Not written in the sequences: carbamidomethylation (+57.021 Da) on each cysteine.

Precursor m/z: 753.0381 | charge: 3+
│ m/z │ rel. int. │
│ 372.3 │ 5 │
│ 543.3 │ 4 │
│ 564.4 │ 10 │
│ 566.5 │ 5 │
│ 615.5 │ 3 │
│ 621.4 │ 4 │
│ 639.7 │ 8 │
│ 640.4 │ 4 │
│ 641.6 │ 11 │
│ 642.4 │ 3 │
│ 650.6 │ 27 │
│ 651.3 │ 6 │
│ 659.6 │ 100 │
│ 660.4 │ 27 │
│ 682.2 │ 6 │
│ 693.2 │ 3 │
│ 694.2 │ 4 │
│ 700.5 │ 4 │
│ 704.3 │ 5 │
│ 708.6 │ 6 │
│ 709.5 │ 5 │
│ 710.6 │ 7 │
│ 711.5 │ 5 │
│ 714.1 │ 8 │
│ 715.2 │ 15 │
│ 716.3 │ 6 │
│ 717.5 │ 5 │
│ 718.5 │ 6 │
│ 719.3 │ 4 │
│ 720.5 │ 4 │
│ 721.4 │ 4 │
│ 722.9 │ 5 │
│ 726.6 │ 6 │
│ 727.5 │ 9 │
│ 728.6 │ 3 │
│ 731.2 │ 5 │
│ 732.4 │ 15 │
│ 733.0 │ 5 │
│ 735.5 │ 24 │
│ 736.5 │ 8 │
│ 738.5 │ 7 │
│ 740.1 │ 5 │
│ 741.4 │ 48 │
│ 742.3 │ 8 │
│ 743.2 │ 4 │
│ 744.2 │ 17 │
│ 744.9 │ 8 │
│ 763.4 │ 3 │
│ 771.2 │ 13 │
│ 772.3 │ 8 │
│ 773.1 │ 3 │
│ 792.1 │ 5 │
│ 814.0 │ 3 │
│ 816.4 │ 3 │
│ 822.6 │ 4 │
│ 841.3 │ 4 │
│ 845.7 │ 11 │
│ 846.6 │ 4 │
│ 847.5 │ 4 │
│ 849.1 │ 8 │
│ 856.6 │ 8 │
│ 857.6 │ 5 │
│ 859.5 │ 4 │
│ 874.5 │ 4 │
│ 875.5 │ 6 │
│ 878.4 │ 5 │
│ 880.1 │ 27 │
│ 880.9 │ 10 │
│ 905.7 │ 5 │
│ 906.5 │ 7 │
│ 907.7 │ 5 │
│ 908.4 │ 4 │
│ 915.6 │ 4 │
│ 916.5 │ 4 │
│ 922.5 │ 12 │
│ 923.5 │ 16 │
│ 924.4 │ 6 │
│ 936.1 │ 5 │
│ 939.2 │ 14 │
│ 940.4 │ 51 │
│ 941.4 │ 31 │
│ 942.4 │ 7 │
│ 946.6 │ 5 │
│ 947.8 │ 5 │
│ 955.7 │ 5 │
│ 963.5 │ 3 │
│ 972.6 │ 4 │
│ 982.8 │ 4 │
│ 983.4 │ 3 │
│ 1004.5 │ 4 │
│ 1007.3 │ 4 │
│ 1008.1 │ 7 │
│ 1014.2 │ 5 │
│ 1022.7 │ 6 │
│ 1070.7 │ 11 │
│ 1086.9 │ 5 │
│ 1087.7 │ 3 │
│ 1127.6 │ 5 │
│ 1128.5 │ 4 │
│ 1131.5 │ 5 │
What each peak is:
564.4,b5
639.7,b12++
650.6,y13-H2O++
659.6,y13++
727.5,b6
728.6,b6 iso1
841.3,b7
878.4,y8
922.5,b8-H2O
923.5,b8-NH3
924.4,b8-NH3 iso1
940.4,b8 or y18++
Putative peptide: LYTEGYNVPPGSTYTAVEAPK
Certainty: 90%
Other contenders: none
Mods: none
Elemental formula: C103H153N23O34
Error: -1.1 ppm
Explained intensity: 28%
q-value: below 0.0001
Precursor neutral mass: 2256.092 Da

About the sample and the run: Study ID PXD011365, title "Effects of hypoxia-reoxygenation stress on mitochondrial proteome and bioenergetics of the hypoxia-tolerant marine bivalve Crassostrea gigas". Organism: Magallana gigas. The proteins underwent trypsin digestion. Low-resolution MS/MS; allow 0.5 m/z on fragment masses.